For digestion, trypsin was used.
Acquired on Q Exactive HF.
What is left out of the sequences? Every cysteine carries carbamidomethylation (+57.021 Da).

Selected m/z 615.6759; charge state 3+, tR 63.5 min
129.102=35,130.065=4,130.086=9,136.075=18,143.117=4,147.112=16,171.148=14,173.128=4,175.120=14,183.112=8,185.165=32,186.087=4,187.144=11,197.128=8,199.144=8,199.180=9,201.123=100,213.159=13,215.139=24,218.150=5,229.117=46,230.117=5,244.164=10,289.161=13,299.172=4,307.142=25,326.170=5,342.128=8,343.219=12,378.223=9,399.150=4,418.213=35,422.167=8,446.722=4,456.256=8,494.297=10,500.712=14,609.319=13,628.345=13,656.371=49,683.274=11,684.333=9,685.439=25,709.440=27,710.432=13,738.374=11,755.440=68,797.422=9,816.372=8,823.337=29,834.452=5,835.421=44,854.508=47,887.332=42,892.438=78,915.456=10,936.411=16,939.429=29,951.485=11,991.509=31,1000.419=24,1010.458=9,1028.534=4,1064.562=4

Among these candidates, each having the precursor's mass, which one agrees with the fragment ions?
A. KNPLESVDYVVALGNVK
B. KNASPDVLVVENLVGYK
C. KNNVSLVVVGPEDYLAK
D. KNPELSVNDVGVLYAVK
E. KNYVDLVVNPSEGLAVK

The answer is C. b and y ions that find a matching peak: 1 for A, 1 for B, 14 for C, 1 for D and 2 for E.

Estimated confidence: 0.99
Matched peaks:
  147.112 y1
  218.150 y2
  494.297 y4
  609.319 y5
  835.421 y7
  418.213 y7++
  892.438 y8
  446.722 y8++
  991.509 y9
  456.256 b4
  656.371 b6
  755.440 b7
  378.223 b7++
  854.508 b8
  129.102 y1-H2O
  130.086 y1-NH3
  201.123 y2-NH3
  171.148 internal VV-CO
  185.165 internal LV-CO
  199.144 internal VV
  213.159 internal LV
  342.128 internal PED
  399.150 internal GPED
  136.075 imm Y